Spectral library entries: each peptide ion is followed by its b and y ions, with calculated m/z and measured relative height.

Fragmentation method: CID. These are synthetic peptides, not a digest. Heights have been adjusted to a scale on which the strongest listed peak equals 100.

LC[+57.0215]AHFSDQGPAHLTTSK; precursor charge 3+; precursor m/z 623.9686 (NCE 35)
- 234.1448=3.91 = y2
- 274.1220=10.66 = b2
- 275.1658=1.68 = y5++
- 315.1469=4.69 = b5++
- 335.1925=3.68 = y3
- 345.1591=7.97 = b3
- 379.2138=4.16 = y7++
- 416.1763=2.11 = b7++
- 427.7402=23.44 = y8++
- 436.2402=13.32 = y4
- 456.2509=18.05 = y9++
- 480.2056=1.54 = b8++
- 482.2180=12.30 = b4
- 508.7164=10.84 = b9++
- 520.2802=28.71 = y10++
- 549.3243=17.38 = y5
- 557.2427=15.19 = b10++
- 577.7936=7.97 = y11++
- 592.7613=12.92 = b11++
- 629.2864=4.66 = b5
- 661.2908=11.06 = b12++
- 686.3832=23.45 = y6
- 694.8439=24.82 = y13++
- 716.3185=5.48 = b6
- 717.8328=17.99 = b13++
- 757.4203=6.57 = y7
- 763.3734=66.85 = y14++
- 768.3566=9.74 = b14++
- 798.8919=100.00 = y15++
- 818.8805=7.56 = b15++
- 831.3454=67.48 = b7
- 854.4730=15.10 = y8
- 862.3965=12.61 = b16++
- 878.9072=13.34 = y16++
- 911.4945=14.79 = y9
- 959.4040=8.15 = b8
- 1016.4254=13.35 = b9
- 1039.5531=2.67 = y10
- 1154.5801=1.19 = y11
- 1184.5153=4.21 = b11
- 1241.6121=3.76 = y12
- 1388.6804=2.59 = y13

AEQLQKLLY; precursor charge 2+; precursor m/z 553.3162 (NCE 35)
- 182.0812=28.83 = y1
- 201.0870=2.47 = b2
- 295.1652=25.42 = y2
- 329.1456=6.73 = b3
- 389.2471=0.57 = y6++
- 408.2493=2.55 = y3
- 442.2296=7.76 = b4
- 462.7793=72.90 = b8++
- 517.7977=0.06 = y8++
- 536.3442=12.98 = y4
- 570.2882=11.65 = b5
- 664.4028=11.05 = y5
- 698.3832=9.68 = b6
- 777.4869=8.74 = y6
- 811.4672=66.02 = b7
- 905.5455=4.88 = y7
- 924.5513=100.00 = b8
- 1034.5880=0.01 = y8

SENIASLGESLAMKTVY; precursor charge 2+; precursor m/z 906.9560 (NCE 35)
- 281.1496=5.22 = y2
- 331.1248=8.87 = b3
- 382.1973=6.90 = y3
- 444.2089=15.69 = b4
- 510.2922=28.47 = y4
- 515.2460=16.33 = b5
- 521.2679=0.93 = y9++
- 549.7786=2.78 = y10++
- 602.2780=7.94 = b6
- 606.3207=2.47 = y11++
- 641.3327=25.15 = y5
- 649.8367=6.88 = y12++
- 685.3552=10.21 = y13++
- 712.3698=23.95 = y6
- 715.3621=24.08 = b7
- 716.3610=17.61 = b14++
- 741.8973=9.09 = y14++
- 766.8849=83.35 = b15++
- 772.3835=30.37 = b8
- 798.9187=100.00 = y15++
- 825.4539=14.38 = y7
- 863.4400=4.49 = y16++
- 912.4859=1.71 = y8
- 988.4582=17.46 = b10
- 1041.5286=8.41 = y9
- 1098.5499=35.91 = y10
- 1101.5422=14.86 = b11
- 1172.5793=18.85 = b12
- 1211.6340=8.27 = y11
- 1298.6660=28.44 = y12
- 1303.6199=27.98 = b13
- 1369.7031=14.84 = y13
- 1431.7148=19.40 = b14
- 1482.7872=1.70 = y14
- 1532.7625=22.96 = b15
- 1596.8302=1.10 = y15
- 1631.8309=2.79 = b16

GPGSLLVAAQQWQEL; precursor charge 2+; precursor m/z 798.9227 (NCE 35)
- 261.1445=2.98 = y2
- 299.1350=1.82 = b4
- 389.2031=7.04 = y3
- 412.2191=4.46 = b5
- 525.3031=14.01 = b6
- 575.2824=15.58 = y4
- 624.3715=78.32 = b7
- 695.4086=34.01 = b8
- 703.3409=30.69 = y5
- 766.4457=51.76 = b9
- 831.3995=33.42 = y6
- 894.5043=33.47 = b10
- 902.4366=31.59 = y7
- 973.4738=100.00 = y8
- 1022.5629=27.42 = b11
- 1072.5422=24.23 = y9
- 1185.6262=6.92 = y10
- 1208.6422=23.11 = b12
- 1298.7103=4.10 = y11
- 1336.7008=27.81 = b13
- 1385.7423=0.37 = y12
- 1465.7434=1.16 = b14

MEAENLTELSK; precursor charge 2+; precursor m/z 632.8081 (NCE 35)
- 261.0904=0.14 = b2
- 332.1275=0.13 = b3
- 347.2289=0.34 = y3
- 402.7267=0.35 = y7++
- 461.1701=31.20 = b4
- 476.2715=1.04 = y4
- 575.2130=12.29 = b5
- 577.3192=0.76 = y5
- 688.2971=2.27 = b6
- 690.4033=31.18 = y6
- 789.3447=0.24 = b7
- 804.4462=100.00 = y7
- 918.3873=27.34 = b8
- 933.4888=0.08 = y8
- 1118.5034=13.09 = b10

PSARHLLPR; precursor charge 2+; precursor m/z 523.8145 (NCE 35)
- 175.1190=23.30 = y1
- 185.0921=4.39 = b2
- 256.1292=5.94 = b3
- 272.1717=38.62 = y2
- 275.1483=2.08 = b5++
- 318.2030=6.99 = y5++
- 331.6903=5.26 = b6++
- 385.2558=21.23 = y3
- 388.2323=13.53 = b7++
- 396.2536=10.72 = y6++
- 412.2303=36.89 = b4
- 431.7721=16.24 = y7++
- 436.7587=15.80 = b8++
- 475.2881=26.32 = y8++
- 498.3398=33.84 = y4
- 549.2892=8.89 = b5
- 635.3987=83.64 = y5
- 662.3733=20.08 = b6
- 775.4573=100.00 = b7
- 791.4999=1.07 = y6
- 862.5370=2.18 = y7
- 872.5101=35.30 = b8
- 949.5690=0.50 = y8